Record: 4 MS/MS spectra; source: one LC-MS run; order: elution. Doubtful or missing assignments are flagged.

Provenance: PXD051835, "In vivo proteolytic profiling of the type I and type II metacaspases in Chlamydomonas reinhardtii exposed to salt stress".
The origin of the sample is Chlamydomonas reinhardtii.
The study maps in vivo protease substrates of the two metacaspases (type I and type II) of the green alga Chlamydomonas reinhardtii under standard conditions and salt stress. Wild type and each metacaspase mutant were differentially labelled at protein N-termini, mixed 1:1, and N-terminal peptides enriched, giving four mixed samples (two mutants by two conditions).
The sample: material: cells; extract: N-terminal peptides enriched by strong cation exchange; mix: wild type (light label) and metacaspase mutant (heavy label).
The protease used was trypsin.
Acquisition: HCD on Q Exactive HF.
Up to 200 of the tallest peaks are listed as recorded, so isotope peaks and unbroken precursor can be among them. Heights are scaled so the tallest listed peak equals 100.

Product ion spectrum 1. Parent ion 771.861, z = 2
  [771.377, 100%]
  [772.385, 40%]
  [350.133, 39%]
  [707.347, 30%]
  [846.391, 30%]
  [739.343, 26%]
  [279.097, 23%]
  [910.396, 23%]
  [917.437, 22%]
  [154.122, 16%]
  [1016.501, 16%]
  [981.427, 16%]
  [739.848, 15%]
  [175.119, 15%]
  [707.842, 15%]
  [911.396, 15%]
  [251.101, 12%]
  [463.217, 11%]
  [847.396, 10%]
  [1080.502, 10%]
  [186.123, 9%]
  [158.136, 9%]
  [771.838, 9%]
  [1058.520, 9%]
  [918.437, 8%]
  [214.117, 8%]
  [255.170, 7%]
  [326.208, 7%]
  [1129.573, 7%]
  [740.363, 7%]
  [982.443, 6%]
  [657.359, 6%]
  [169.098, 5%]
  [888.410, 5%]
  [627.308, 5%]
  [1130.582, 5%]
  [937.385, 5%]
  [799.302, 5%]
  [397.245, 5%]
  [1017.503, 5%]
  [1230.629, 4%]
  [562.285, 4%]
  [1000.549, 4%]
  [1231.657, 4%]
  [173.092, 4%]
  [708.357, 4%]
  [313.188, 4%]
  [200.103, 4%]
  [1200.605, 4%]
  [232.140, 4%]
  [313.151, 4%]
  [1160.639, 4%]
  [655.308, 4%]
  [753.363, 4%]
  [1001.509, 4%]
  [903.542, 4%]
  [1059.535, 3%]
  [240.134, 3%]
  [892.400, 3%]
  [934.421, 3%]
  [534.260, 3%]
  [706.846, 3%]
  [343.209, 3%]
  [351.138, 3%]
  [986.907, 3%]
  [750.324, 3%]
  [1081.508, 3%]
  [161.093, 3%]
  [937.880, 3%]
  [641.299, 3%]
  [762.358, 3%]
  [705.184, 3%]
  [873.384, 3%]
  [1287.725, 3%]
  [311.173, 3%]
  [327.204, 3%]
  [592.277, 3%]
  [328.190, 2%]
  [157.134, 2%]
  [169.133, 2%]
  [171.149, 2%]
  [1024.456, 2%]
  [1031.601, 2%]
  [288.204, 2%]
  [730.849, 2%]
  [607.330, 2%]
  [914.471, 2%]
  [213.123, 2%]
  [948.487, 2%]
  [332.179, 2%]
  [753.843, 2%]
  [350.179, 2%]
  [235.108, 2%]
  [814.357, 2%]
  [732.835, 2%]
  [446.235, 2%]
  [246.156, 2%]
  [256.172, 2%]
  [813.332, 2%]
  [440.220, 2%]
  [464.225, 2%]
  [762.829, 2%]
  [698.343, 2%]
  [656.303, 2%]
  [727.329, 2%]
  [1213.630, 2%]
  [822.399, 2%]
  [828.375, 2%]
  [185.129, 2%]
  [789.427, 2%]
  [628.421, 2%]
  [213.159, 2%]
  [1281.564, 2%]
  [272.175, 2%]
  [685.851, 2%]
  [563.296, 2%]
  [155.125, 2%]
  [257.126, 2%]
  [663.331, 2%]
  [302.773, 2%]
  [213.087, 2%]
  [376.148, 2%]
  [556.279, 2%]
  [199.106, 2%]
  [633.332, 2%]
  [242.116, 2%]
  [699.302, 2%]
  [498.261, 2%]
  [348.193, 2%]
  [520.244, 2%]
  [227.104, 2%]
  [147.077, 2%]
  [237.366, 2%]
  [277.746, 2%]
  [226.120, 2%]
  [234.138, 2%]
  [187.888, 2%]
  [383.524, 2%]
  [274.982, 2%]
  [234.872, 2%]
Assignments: [(161.093, "y2 +AA"), (813.332, "y8"), (910.396, "y9 +P"), (981.427, "y10 +A"), (1080.502, "y11 +V"), (279.097, "b2 +DY"), (350.133, "b3 +A"), (463.217, "b4 +L"), (562.285, "b5 +V"), (633.332, "b6 +A"), (1281.564, "b12"), (846.391, "y9-CH4SO"), (892.400, "y9-H2O"), (1016.501, "y11-CH4SO"), (251.101, "a2"), (348.193, "internal-YAL"), (351.138, "b3 isotope"), (464.225, "b4 isotope"), (847.396, "y9-CH4SO isotope"), (911.396, "y9 isotope"), (1017.503, "y11-CH4SO isotope"), (1081.508, "y11 isotope")]
Candidate: DYALVAPPGM[Oxidation]EVTAA plus a sodium ion in place of a proton (+21.982 Da), site not determined
Probability correct: 90%
Protein: Uncharacterized protein (CHLRE_03g193000v5, A0A2K3DYF3)
Measured neutral mass: 1541.707 Da

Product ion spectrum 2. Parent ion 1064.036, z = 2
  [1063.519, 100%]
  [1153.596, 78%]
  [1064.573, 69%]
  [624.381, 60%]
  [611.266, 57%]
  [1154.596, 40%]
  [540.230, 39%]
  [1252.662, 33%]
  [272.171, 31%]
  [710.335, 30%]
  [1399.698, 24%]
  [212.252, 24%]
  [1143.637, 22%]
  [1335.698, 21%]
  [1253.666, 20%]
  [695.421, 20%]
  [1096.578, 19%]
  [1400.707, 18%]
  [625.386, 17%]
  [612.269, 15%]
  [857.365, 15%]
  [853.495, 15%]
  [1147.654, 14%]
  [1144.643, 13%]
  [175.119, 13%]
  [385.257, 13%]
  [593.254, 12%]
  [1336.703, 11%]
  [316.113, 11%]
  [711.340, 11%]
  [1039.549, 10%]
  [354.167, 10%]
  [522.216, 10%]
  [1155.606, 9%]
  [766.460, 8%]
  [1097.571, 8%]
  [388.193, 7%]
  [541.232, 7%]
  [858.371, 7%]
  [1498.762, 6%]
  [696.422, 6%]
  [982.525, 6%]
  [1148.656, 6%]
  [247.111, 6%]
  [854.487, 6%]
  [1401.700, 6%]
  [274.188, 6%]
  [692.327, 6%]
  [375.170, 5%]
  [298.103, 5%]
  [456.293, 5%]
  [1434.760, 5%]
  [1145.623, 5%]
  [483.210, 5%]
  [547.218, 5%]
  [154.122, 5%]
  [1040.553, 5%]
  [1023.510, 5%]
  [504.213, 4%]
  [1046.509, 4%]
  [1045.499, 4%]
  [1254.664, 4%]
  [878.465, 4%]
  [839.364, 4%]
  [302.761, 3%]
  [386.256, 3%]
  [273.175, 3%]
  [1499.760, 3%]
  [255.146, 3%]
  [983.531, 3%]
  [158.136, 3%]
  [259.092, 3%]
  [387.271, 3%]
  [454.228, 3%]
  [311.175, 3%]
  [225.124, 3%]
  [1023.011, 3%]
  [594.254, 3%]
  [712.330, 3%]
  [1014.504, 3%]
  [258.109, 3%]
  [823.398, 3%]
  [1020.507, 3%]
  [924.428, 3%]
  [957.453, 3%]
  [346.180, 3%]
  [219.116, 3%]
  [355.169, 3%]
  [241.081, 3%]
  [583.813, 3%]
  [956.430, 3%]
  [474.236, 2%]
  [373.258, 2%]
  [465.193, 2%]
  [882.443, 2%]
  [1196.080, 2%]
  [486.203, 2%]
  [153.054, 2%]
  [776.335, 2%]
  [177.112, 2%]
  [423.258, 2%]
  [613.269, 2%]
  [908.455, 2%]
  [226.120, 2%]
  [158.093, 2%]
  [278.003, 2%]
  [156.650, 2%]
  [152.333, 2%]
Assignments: [(175.119, "y1 +R"), (272.171, "y2 +P"), (385.257, "y3 +L"), (456.293, "y4 +A"), (624.381, "y6 +PA"), (695.421, "y7 +A"), (766.460, "y8 +A"), (853.495, "y9 +S"), (982.525, "y10 +E"), (1039.549, "y11 +G"), (1096.578, "y12 +G"), (1153.596, "y13 +G"), (1252.662, "y14 +V"), (1399.698, "y15 +M[Oxidation]"), (1498.762, "y16 +V"), (158.093, "y1-NH3"), (255.146, "y2-NH3"), (1335.698, "y15-CH4SO"), (1434.760, "y16-CH4SO"), (225.124, "b2-H2O"), (354.167, "b3-H2O"), (483.210, "b4-H2O"), (540.230, "b5-H2O"), (611.266, "b6-H2O"), (710.335, "b7-H2O"), (857.365, "b8-H2O"), (956.430, "b9-H2O"), (219.116, "internal-VM[Oxidation]-CO"), (241.081, "internal-EE-H2O"), (247.111, "internal-VM[Oxidation]"), (258.109, "internal-EGA"), (259.092, "internal-EE"), (298.103, "internal-EEG-H2O"), (316.113, "internal-EEG"), (346.180, "internal-VM[Oxidation]V"), (375.170, "internal-GAVM[Oxidation]"), (273.175, "y2 isotope"), (355.169, "b3-H2O isotope"), (386.256, "y3 isotope"), (541.232, "b5-H2O isotope"), (612.269, "b6-H2O isotope"), (613.269, "b6-H2O 2nd isotope"), (625.386, "y6 isotope"), (696.422, "y7 isotope"), (711.340, "b7-H2O isotope"), (858.371, "b8-H2O isotope"), (983.531, "y10 isotope"), (1040.553, "y11 isotope"), (1154.596, "y13 isotope"), (1155.606, "y13 2nd isotope"), (1253.666, "y14 isotope"), (1254.664, "y14 2nd isotope"), (1336.703, "y15-CH4SO isotope"), (1400.707, "y15 isotope"), (1401.700, "y15 2nd isotope"), (1499.760, "y16 isotope")]
Candidate: Q[Deamidated]LEEGAVM[Oxidation]VGGGESAAPAALPR
Probability correct: 45%
Alternatives: QLEEGAVM[Oxidation]VGGGESAAPAALPR isolated at M+1 (45%)
The 1 Da shift has two readings: isotope or deamidation.
Protein: Uncharacterized protein (CHLRE_10g462150v5, A0A2K3DBY8)
Measured neutral mass: 2126.057 Da

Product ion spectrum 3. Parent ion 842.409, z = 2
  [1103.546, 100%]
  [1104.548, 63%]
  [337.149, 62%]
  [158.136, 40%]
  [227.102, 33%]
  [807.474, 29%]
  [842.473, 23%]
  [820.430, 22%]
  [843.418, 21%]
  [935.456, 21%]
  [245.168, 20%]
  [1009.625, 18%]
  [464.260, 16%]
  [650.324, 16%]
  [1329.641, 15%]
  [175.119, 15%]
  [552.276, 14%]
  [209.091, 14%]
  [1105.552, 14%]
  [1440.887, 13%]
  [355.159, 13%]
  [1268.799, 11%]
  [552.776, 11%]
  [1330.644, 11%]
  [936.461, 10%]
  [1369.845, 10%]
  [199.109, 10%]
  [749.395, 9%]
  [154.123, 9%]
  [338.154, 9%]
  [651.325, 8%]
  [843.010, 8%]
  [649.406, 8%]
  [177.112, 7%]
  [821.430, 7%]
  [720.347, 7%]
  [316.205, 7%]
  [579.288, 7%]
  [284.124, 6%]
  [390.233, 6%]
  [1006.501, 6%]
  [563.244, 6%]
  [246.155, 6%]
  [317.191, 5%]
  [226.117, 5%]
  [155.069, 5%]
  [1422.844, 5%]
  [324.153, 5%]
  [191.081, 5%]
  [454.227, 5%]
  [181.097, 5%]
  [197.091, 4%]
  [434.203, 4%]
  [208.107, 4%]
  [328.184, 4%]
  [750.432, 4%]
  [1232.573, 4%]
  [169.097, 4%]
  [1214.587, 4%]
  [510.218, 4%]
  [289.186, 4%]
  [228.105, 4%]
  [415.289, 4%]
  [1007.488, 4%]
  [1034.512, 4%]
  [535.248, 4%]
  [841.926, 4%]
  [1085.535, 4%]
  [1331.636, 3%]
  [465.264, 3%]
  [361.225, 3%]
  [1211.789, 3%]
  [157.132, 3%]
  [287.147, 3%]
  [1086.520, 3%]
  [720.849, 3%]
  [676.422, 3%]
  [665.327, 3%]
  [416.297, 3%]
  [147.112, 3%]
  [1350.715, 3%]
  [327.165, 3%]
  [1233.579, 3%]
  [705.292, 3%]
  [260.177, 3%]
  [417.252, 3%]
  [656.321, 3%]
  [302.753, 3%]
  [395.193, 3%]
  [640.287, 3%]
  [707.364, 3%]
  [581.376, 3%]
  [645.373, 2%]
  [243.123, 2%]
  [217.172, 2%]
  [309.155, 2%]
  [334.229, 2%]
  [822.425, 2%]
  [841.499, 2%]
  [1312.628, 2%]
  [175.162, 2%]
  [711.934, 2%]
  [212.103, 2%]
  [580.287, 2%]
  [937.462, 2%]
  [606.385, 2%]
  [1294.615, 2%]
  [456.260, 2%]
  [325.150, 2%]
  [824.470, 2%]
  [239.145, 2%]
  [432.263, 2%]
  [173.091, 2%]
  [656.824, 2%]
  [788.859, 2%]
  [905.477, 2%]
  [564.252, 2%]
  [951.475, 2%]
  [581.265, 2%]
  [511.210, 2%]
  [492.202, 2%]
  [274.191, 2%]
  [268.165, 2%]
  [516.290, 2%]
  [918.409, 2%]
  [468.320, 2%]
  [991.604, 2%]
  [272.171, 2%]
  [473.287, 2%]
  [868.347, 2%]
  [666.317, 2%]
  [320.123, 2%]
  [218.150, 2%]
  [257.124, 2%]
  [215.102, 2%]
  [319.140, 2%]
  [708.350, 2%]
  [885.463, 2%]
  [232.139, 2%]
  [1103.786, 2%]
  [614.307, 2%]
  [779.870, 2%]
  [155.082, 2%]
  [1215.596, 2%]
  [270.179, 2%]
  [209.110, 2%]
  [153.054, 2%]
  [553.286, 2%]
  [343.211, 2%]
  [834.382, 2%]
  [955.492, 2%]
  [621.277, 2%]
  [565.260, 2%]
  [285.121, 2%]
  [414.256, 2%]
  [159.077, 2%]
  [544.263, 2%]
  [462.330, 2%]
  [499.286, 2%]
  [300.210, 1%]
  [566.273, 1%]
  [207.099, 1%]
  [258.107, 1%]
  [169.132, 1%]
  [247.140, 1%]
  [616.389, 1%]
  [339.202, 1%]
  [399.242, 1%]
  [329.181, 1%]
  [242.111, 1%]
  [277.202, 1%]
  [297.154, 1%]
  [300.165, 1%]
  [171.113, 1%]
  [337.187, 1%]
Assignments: [(175.119, "y1 +R"), (246.155, "y2 +A"), (317.191, "y3 +A"), (464.260, "y4 +F"), (579.288, "y5 +D"), (650.324, "y6 +A"), (749.395, "y7 +V"), (820.430, "y8 +A"), (935.456, "y9 +D"), (1006.501, "y10 +A"), (1103.546, "y11 +P"), (552.276, "y11²⁺"), (1329.641, "y13 +PE"), (665.327, "y13²⁺"), (227.102, "b2 +Q[Deamidated]P"), (355.159, "b3 +Q"), (300.165, "y3-NH3"), (1085.535, "y11-H2O"), (1086.520, "y11-NH3"), (1214.587, "y12-H2O"), (1312.628, "y13-NH3"), (656.321, "y13-H2O²⁺"), (720.347, "y14-H2O²⁺"), (209.091, "b2-H2O"), (337.149, "b3-H2O"), (434.203, "b4-H2O"), (563.244, "b5-H2O"), (199.109, "a2"), (327.165, "a3"), (169.097, "internal-PA"), (171.113, "internal-AV"), (226.117, "internal-PQ"), (258.107, "internal-ADA"), (284.124, "internal-PAD"), (324.153, "internal-PEP"), (395.193, "internal-PEPA"), (454.227, "internal-PADAV"), (510.218, "internal-PEPAD"), (228.105, "b2 isotope"), (338.154, "b3-H2O isotope"), (465.264, "y4 isotope"), (552.776, "y11²⁺ isotope"), (564.252, "b5-H2O isotope"), (580.287, "y5 isotope"), (651.325, "y6 isotope"), (656.824, "y13-H2O²⁺ isotope"), (720.849, "y14-H2O²⁺ isotope"), (821.430, "y8 isotope"), (936.461, "y9 isotope"), (937.462, "y9 2nd isotope"), (1104.548, "y11 isotope"), (1105.552, "y11 2nd isotope"), (1215.596, "y12-H2O isotope"), (1330.644, "y13 isotope"), (1331.636, "y13 2nd isotope")]
Candidate: Q[Deamidated]PQPEPADAVADFAAR
Probability correct: 90%
Alternatives: QPQ[Deamidated]PEPADAVADFAAR (5%)
Localization is not certain.
Theoretical neutral mass: 1682.7900 Da
Protein: ABC transporter domain-containing protein (CHLRE_02g095200v5, A8I2H7)
Measured neutral mass: 1682.803 Da

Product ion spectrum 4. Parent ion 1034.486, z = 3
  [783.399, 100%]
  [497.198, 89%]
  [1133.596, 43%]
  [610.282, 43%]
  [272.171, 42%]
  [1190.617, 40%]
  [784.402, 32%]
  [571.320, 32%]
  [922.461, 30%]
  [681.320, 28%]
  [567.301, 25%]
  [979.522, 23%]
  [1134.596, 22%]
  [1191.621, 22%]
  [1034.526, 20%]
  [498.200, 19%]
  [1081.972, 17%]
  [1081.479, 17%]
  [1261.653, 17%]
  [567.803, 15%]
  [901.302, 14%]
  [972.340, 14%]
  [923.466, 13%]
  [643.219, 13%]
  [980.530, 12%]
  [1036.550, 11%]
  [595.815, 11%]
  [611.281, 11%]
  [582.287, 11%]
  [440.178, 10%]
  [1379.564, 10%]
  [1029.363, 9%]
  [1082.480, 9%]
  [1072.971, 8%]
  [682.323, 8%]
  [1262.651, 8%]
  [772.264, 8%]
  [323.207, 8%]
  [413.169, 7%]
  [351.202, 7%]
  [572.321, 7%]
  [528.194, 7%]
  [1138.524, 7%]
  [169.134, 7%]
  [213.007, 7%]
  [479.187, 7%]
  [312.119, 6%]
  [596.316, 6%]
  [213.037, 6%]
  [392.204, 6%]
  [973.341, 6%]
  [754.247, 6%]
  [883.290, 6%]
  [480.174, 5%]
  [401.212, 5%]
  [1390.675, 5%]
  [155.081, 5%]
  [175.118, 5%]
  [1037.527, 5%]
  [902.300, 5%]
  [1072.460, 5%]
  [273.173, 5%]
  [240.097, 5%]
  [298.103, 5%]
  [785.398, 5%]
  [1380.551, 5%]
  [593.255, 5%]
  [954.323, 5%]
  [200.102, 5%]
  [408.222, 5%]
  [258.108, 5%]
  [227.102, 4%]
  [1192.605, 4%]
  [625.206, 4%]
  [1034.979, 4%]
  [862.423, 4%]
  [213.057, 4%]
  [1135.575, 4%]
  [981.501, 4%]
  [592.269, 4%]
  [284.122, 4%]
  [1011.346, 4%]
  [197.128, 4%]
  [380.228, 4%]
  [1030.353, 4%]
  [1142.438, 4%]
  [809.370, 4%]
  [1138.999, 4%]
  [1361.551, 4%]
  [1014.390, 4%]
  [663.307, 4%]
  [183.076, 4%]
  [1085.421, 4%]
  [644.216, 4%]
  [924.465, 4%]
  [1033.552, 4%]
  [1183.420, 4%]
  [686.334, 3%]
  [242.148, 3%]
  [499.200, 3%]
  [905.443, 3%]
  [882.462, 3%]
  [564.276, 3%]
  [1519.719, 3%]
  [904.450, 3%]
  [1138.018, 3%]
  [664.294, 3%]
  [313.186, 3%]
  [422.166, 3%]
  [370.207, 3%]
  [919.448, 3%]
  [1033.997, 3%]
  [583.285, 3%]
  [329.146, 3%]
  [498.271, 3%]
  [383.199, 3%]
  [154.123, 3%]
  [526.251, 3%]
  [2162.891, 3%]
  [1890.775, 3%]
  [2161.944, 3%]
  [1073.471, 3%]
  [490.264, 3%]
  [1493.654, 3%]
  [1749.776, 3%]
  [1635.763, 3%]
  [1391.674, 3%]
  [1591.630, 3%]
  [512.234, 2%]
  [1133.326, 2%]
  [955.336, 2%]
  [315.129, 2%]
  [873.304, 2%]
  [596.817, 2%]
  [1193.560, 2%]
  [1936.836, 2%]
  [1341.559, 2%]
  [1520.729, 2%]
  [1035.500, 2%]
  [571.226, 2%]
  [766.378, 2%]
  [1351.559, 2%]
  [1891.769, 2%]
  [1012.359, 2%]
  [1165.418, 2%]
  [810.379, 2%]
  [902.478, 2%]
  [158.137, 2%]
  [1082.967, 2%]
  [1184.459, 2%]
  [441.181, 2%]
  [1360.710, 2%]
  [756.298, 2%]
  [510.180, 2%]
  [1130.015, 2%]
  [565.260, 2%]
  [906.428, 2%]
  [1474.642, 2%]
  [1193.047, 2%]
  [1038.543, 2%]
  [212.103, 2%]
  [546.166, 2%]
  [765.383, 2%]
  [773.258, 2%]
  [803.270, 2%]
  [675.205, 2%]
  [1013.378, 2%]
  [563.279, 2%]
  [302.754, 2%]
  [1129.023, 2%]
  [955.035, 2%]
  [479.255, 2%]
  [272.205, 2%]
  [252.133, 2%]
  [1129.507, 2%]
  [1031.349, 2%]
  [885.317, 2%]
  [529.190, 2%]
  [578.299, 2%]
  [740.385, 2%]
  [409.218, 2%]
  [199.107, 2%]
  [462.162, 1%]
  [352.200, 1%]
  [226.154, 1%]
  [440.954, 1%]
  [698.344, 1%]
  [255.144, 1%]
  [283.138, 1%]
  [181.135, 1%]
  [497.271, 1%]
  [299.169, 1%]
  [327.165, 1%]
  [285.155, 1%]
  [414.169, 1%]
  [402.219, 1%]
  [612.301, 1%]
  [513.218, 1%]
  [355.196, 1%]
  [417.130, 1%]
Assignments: [(175.118, "y1 +R"), (272.171, "y2 +P"), (401.212, "y3 +E"), (571.320, "y5 +GL"), (783.399, "y7 +PD"), (392.204, "y7²⁺"), (882.462, "y8 +V"), (979.522, "y9 +P"), (490.264, "y9²⁺"), (1133.596, "y11 +PG"), (567.301, "y11²⁺"), (1190.617, "y12 +G"), (595.815, "y12²⁺"), (1261.653, "y13 +A"), (1390.675, "y14 +E"), (1519.719, "y15 +E"), (1749.776, "y17 +DD"), (2161.944, "y21"), (1081.479, "y21²⁺"), (1138.018, "y22²⁺ +L"), (200.102, "b2 +QA"), (329.146, "b3 +E"), (698.344, "b7"), (1036.550, "b10 +QLP"), (255.144, "y2-NH3"), (383.199, "y3-H2O"), (497.271, "y4-NH3"), (765.383, "y7-H2O"), (766.378, "y7-NH3"), (1072.460, "y21-H2O²⁺"), (1072.971, "y21-NH3²⁺"), (1129.023, "y22-H2O²⁺"), (1129.507, "y22-NH3²⁺"), (1193.047, "y23-H2O²⁺"), (183.076, "b2-NH3"), (312.119, "b3-NH3"), (440.178, "b4-NH3"), (497.198, "b5-NH3"), (610.282, "b6-NH3"), (681.320, "b7-NH3"), (809.370, "b8-NH3"), (922.461, "b9-NH3"), (155.081, "internal-GP"), (169.134, "internal-PV-CO"), (197.128, "internal-PV"), (199.107, "internal-PE-CO"), (212.103, "internal-GPG"), (227.102, "internal-PE"), (240.097, "internal-EQ-H2O"), (242.148, "internal-QL"), (252.133, "internal-PGP"), (258.108, "internal-EQ"), (283.138, "internal-AGPG"), (284.122, "internal-PEG"), (299.169, "internal-QGL"), (313.186, "internal-LAQ"), (315.129, "internal-EQG"), (351.202, "internal-PGPV"), (370.207, "internal-QGLA"), (413.169, "internal-PEGE"), (512.234, "internal-PDGLE"), (528.194, "internal-PEGED"), (563.279, "internal-PGPVPD"), (643.219, "internal-PEGEDD"), (273.173, "y2 isotope"), (402.219, "y3 isotope"), (414.169, "internal-PEGE isotope"), (441.181, "b4-NH3 isotope"), (498.200, "b5-NH3 isotope"), (499.200, "b5-NH3 2nd isotope"), (567.803, "y11²⁺ isotope"), (572.321, "y5 isotope"), (596.316, "y12²⁺ isotope"), (596.817, "y12²⁺ 2nd isotope"), (611.281, "b6-NH3 isotope"), (682.323, "b7-NH3 isotope"), (784.402, "y7 isotope"), (810.379, "b8-NH3 isotope"), (923.466, "b9-NH3 isotope"), (924.465, "b9-NH3 2nd isotope"), (980.530, "y9 isotope"), (1073.471, "y21-NH3²⁺ isotope"), (1081.972, "y21²⁺ isotope"), (1082.480, "y21²⁺ 2nd isotope"), (1130.015, "y22-NH3²⁺ isotope"), (1134.596, "y11 isotope"), (1138.524, "y22²⁺ isotope"), (1191.621, "y12 isotope"), (1262.651, "y13 isotope"), (1391.674, "y14 isotope"), (1520.729, "y15 isotope")]
Candidate: QAEQGLAQLPEGEDDEEAGPGPVPDGLEPR isolated at M+1
Probability correct: 40%
Alternatives: QAEQGLAQ[Deamidated]LPEGEDDEEAGPGPVPDGLEPR (20%); QAEQ[Deamidated]GLAQLPEGEDDEEAGPGPVPDGLEPR (20%); Q[Deamidated]AEQGLAQLPEGEDDEEAGPGPVPDGLEPR (15%)
The 1 Da shift has two readings: isotope or deamidation.
Protein: Bystin (CHLRE_01g063267v5, A0A2K3E8G9)
Measured neutral mass: 3100.436 Da (M+1 peak)